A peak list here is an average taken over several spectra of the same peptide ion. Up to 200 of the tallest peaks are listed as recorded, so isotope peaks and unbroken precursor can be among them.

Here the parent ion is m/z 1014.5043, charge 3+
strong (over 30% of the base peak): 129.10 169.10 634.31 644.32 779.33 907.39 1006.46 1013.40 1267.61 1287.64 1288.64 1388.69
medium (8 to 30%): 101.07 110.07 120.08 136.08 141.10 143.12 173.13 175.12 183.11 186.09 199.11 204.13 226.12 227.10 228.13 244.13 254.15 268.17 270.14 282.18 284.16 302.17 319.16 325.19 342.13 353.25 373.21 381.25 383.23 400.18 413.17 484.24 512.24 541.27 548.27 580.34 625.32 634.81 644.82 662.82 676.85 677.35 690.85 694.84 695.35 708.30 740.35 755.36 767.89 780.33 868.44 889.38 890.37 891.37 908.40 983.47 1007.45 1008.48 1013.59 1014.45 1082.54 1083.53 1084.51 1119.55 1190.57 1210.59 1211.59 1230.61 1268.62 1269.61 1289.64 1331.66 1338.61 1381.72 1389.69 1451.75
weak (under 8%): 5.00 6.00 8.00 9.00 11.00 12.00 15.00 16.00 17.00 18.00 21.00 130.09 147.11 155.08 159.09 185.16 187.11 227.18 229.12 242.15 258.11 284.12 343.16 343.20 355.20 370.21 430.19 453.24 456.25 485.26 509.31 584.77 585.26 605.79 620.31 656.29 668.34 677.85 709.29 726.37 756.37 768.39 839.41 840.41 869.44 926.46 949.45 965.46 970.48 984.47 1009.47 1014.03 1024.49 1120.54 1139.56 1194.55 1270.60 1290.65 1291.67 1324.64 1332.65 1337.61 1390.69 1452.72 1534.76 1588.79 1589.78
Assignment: DKPEDAVLDVQGIATVTPAIVQAC[+58.0055]TQDK[+58.0055]
Reliability: 0.90
Competing matches: -
Modifications: carboxymethylation on C24 and carboxymethylation on K28
Chemical formula: C129H213N33O49S
Calculated mass: 3040.4911 Da
Bond coverage: 11 of 27
Protein match: Acid stress chaperone HdeA (hdeA, P0AES9)
Protein's organism: Escherichia coli
Stretches of unproven order: D1-K2, P3-D5, T15-K28
Identified fragments:
101.07: imm Q
187.11: y1-H2O+
226.12: b2-H2O+
227.10: b2-NH3+
244.13: b2+
284.12: b5-H2O++
430.19: y3-H2O+
585.26: b5+
605.79: b11++
625.32: b12-H2O++
634.31: b12++
634.81: b12++ iso1
656.29: b6+
690.85: b13++
726.37: b14++
755.36: b7+
756.37: b7+ iso1
767.89: b15-H2O++
768.39: b15-H2O++ iso1
868.44: b8+
869.44: b8+ iso1
965.46: b9-H2O+
983.47: b9+
984.47: b9+ iso1
1082.54: b10+
1083.53: b10+ iso1
1210.59: b11+
1211.59: b11+ iso1
1267.61: b12+
1268.62: b12+ iso1
1269.61: b12+ iso2
1270.60: b12+ iso3
1451.75: b14+
1534.76: b15-H2O+

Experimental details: Source species: Escherichia coli. The technique used to fragment the peptides was HCD.